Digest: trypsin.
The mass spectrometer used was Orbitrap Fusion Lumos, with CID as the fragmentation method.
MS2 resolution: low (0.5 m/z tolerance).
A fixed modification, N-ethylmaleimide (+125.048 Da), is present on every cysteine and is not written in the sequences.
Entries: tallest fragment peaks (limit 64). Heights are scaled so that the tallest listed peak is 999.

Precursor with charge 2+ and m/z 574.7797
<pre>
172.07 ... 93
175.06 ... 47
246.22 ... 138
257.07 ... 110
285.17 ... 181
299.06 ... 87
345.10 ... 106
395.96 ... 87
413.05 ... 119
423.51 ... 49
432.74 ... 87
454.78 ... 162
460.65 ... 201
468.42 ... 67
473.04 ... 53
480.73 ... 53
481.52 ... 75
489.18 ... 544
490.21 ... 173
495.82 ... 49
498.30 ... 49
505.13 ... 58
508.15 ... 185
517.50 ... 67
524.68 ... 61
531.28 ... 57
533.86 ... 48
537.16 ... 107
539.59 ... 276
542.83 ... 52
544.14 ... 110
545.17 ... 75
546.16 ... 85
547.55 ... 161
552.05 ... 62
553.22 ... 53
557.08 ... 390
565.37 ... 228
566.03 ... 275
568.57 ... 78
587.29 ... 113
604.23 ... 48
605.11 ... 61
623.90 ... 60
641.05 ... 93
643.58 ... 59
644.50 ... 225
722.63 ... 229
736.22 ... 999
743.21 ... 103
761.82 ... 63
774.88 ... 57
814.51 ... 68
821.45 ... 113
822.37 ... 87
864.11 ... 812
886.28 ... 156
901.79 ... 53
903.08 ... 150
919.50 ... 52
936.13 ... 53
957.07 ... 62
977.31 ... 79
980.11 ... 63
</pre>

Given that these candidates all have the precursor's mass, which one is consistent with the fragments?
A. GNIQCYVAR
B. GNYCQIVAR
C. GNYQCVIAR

A: GNIQCYVAR. The matched b and y ions number 15 for A, 9 for B and 8 for C.

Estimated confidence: almost certain
Ions assigned: y1 +R at 175.06, y2 +A at 246.22, y3 +V at 345.10, y4 +Y at 508.15, y5 +C at 736.22, y6 +Q at 864.11, y6^2 at 432.74, y7 +I at 977.31, y7^2 at 489.18, y8^2 +N at 546.16, b2 +GN at 172.07, b3 +I at 285.17, b4 +Q at 413.05, b5 +C at 641.05, b7 +YV at 903.08, b4-NH3 at 395.96, b7-NH3 at 886.28, a3 at 257.07